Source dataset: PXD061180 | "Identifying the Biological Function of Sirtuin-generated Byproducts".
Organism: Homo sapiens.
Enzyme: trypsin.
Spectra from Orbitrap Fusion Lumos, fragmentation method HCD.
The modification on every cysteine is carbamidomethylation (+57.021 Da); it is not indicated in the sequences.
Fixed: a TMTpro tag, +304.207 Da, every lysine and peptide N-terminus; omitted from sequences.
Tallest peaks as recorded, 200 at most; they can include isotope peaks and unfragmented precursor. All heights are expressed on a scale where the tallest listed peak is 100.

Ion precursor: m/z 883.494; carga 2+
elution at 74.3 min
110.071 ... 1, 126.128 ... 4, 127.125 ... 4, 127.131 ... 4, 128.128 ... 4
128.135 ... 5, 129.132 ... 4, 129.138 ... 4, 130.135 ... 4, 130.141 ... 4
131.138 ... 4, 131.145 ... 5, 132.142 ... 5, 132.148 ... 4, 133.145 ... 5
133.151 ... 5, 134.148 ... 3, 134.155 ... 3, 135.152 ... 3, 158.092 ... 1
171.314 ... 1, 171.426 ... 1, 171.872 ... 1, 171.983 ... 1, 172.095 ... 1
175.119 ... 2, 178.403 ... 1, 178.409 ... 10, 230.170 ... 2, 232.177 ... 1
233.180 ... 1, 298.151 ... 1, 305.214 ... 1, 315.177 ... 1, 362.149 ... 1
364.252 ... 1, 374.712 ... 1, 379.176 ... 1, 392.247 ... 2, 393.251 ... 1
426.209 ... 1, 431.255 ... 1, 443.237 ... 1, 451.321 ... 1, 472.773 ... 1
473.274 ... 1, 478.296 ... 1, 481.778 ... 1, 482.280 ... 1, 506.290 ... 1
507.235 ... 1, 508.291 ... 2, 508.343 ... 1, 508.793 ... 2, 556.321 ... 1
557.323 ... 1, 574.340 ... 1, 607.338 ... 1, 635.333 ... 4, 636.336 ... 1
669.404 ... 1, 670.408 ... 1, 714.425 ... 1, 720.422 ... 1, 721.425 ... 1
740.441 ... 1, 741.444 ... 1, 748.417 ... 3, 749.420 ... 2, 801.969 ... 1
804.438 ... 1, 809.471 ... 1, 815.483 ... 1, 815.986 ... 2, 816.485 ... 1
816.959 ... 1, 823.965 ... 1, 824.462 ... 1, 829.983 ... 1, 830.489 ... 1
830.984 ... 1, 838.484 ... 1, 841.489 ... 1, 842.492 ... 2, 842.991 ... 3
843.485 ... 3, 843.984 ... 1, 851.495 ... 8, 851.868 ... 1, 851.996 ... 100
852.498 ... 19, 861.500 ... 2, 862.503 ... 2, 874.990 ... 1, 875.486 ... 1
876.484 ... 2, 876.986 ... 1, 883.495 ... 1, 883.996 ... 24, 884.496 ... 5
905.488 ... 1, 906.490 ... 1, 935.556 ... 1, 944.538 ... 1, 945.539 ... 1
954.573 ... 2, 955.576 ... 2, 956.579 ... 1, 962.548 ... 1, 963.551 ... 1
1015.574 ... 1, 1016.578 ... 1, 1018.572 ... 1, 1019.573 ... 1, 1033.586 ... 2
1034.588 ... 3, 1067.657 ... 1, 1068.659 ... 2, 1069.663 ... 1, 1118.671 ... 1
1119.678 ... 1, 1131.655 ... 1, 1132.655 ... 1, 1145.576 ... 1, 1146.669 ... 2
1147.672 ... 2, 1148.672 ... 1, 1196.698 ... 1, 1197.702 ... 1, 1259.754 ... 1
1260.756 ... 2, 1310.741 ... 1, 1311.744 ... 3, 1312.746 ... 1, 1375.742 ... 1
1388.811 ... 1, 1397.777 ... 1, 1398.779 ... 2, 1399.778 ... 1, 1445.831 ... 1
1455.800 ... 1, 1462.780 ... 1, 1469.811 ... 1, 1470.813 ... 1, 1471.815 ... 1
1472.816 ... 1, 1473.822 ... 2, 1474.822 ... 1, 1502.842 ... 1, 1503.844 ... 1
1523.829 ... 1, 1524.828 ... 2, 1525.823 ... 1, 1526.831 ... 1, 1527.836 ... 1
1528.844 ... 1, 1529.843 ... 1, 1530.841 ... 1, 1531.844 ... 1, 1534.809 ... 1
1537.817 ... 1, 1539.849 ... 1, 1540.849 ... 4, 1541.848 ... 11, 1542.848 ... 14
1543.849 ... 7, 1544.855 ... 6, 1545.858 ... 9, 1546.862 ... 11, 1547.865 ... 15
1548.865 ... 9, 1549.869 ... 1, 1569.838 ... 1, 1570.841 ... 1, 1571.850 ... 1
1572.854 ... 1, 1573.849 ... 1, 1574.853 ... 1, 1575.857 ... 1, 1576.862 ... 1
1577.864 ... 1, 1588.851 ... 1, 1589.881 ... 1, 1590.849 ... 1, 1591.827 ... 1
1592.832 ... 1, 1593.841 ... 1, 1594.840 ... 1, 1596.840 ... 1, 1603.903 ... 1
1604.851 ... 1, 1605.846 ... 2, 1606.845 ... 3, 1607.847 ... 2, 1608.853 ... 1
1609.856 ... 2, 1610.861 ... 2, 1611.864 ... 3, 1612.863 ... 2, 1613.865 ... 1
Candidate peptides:
- SNEILTAIIQGM[+15.9949]R (0.90)
Mods: oxidation on M12
Elemental formula: C69[13C]7H133N19[15N]2O24S
Explained intensity: 29%
Species: Homo sapiens
Marked peaks: 175.119 y1, 379.176 y3, 507.235 y4, 804.438 y7, 905.488 y8, 1018.572 y9, 1131.655 y10, 392.247 b1, 506.290 b2, 635.333 b3, 748.417 b4, 861.500 b5, 962.548 b6, 1033.586 b7, 1146.669 b8, 1259.754 b9, 158.092 y1-17, 315.177 y3-64, 362.149 y3-17, 443.237 y4-64, 556.321 y5-64, 669.404 y6-64, 740.441 y7-64, 841.489 y8-64, 954.573 y9-64, 1067.657 y10-64, 1196.698 y11-64, 1310.741 y12-64, 843.485 b5-18, 944.538 b6-18, 1015.574 b7-18, 364.252 a1, 478.296 a2, 607.338 a3, 720.422 a4, 1118.671 a8, 851.495 p-64^2+, 883.495 p^2+, 305.214 whole tag, 126.128 tag reporter, 127.125 tag reporter, 127.131 tag reporter, 128.128 tag reporter, 128.135 tag reporter, 129.132 tag reporter, 129.138 tag reporter, 130.135 tag reporter, 130.141 tag reporter, 131.138 tag reporter, 131.145 tag reporter, 132.142 tag reporter, 132.148 tag reporter, 133.145 tag reporter, 133.151 tag reporter, 134.148 tag reporter, 134.155 tag reporter, 135.152 tag reporter, 393.251 b1 iso1, 557.323 y5-64 iso1, 636.336 b3 iso1, 670.408 y6-64 iso1, 721.425 a4 iso1, 741.444 y7-64 iso1, 749.420 b4 iso1, 862.503 b5 iso1, 945.539 b6-18 iso1, 963.551 b6 iso1, 1016.578 b7-18 iso1, 1034.588 b7 iso1, 1147.672 b8 iso1, 1148.672 b8 iso2